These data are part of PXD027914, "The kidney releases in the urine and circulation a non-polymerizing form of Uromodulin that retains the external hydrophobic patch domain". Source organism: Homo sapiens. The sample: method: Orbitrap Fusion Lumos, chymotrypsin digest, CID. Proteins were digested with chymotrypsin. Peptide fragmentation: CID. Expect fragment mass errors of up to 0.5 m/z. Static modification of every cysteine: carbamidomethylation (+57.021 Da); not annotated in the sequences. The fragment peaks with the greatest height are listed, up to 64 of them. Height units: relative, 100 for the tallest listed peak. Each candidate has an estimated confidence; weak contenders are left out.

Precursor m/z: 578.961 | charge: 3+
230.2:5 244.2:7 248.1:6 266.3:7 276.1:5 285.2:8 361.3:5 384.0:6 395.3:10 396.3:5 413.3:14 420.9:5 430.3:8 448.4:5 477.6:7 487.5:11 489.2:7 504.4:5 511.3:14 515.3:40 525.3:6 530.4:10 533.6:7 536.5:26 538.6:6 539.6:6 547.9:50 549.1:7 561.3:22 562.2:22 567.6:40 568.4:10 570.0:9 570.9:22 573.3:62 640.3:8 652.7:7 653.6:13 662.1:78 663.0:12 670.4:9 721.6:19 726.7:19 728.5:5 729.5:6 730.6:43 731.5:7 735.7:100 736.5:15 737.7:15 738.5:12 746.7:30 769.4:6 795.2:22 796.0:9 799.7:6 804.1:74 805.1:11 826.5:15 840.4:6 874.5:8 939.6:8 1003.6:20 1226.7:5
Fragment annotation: 244.2 (y2-NH3) | 248.1 (a2) | 276.1 (b2) | 384.0 (b6²⁺) | 395.3 (b3-H2O) | 413.3 (b3) | 420.9 (y7²⁺) | 448.4 (b7²⁺) | 487.5 (y12³⁺) | 530.4 (b13³⁺ or y13-H2O³⁺) | 536.5 (y13³⁺) | 573.3 (prec-H2O³⁺) | 640.3 (y5) | 662.1 (y11²⁺) | 730.6 (y12²⁺) | 769.4 (y6) | 795.2 (b13²⁺ or y13-H2O²⁺) | 804.1 (y13²⁺) | 840.4 (y7)
Sequence: KFHPQKEAENQHNK (very strong, 99%)
Chemical formula: C75H115N25O23 | Theoretical neutral mass: 1733.8598 Da | Matched intensity: 38% | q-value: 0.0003 | Source protein: Beta-1,4-glucuronyltransferase 1 (B4GAT1, O43505) | Residues: 381-394 | Protein's organism: Homo sapiens | Precursor neutral mass: 1733.861 Da | Order not fixed by the main ion series: P4-K6, N10-K14